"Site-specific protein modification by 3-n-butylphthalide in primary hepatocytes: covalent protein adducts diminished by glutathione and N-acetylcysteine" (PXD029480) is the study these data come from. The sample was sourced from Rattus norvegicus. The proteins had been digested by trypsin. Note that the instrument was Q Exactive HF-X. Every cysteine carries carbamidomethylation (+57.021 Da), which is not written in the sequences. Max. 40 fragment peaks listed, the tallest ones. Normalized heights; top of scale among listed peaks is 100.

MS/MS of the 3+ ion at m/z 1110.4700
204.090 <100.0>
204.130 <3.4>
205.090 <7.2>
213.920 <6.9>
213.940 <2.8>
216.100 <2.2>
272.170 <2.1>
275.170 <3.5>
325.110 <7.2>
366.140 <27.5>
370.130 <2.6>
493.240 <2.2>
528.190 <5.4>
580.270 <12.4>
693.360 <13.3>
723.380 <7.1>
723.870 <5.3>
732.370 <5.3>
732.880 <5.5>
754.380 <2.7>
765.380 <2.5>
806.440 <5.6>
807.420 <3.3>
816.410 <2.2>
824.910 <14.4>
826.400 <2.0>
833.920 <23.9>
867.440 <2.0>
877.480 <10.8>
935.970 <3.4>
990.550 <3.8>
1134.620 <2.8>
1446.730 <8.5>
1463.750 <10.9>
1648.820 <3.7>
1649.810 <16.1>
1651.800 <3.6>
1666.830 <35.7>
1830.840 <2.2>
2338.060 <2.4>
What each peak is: 275.170 y3 +AGK | 493.240 y5 +SM | 580.270 y6 +S | 693.360 y7 +I | 806.440 y8 +I | 877.480 y9 +A | 990.550 y10 +I | 1134.620 y12 +GS | 216.100 b2 +QS | 370.130 b4-NH3 | 754.380 b8-NH3 | 867.440 b9-NH3 | 204.090 ox HexNAc | 366.140 ox HexHexNAc | 528.190 ox Hex2HexNAc | 732.370 Y0++ | 833.920 Y1++ | 1463.750 Y0 | 1666.830 Y1
Peptide matches:
* QSN[Glycan:HexNAc2Hex9]GSIAIISSMAGK with an M+1 precursor (probable)
PTMs: an N-glycan of composition HexNAc2Hex9 on N3
Molecular formula: C130H222N20O77S
Calculated mass: 3327.3791 Da
Explained intensity: 71%
Measured neutral mass: 3328.388 Da (M+1 peak)
Stretches of unproven order: Q1-S2, G4-S5, S11-M12, A13-K15